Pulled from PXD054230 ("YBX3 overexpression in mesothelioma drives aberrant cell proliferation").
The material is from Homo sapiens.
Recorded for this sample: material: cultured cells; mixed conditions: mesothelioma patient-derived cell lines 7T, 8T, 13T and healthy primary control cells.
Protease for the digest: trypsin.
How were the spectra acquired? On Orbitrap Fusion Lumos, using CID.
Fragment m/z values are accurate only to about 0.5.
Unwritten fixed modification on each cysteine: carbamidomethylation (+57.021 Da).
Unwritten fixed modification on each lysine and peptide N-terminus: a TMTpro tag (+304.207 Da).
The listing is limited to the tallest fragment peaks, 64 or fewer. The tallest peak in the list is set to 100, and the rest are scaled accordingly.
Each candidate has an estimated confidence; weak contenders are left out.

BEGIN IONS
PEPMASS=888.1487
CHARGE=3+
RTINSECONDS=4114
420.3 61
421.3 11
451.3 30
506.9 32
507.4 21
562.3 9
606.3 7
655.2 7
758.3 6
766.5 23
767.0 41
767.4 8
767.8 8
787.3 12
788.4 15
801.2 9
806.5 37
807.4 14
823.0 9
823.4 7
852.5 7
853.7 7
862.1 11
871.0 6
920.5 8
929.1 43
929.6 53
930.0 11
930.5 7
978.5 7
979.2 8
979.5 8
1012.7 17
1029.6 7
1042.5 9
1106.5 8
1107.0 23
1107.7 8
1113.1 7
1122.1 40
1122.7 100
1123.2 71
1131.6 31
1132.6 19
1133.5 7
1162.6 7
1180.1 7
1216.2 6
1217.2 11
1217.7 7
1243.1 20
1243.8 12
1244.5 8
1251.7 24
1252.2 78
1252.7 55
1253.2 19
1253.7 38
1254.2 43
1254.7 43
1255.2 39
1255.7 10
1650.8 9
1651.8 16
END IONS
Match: N[Deamidated]GETVPIDEQFDKEK
Posterior probability: 0.99
Modified residues: deamidation on N1
Calculated monoisotopic mass: 2661.4319 Da
Mass error: -2.9 ppm
Intensity explained: 34%
Backbone bonds with an ion: 8 of 14
From protein: Kinesin-1 heavy chain (KIF5B, P33176)
Protein positions: 370-384
Protein's organism: Homo sapiens
Residues whose order the peaks leave open: G2-E3, P6-D8, E9-D12
Annotated peaks: 451.3 = y1+; 1012.7 = y3+; 506.9 = y3++; 766.5 = y7++; 929.1 = y10++; 978.5 = y11++; 1029.6 = y12++; 1122.1 = y14++; 420.3 = b1+; 606.3 = b3+; 806.5 = b5+; 1131.6 = b8+; 1650.8 = b12+; 1042.5 = b13++; 1107.0 = b14++; 562.3 = y2-H2O+; 1113.1 = y14-H2O++; 788.4 = b5-H2O+; 421.3 = b1+ isotope; 807.4 = b5+ isotope; 1132.6 = b8+ isotope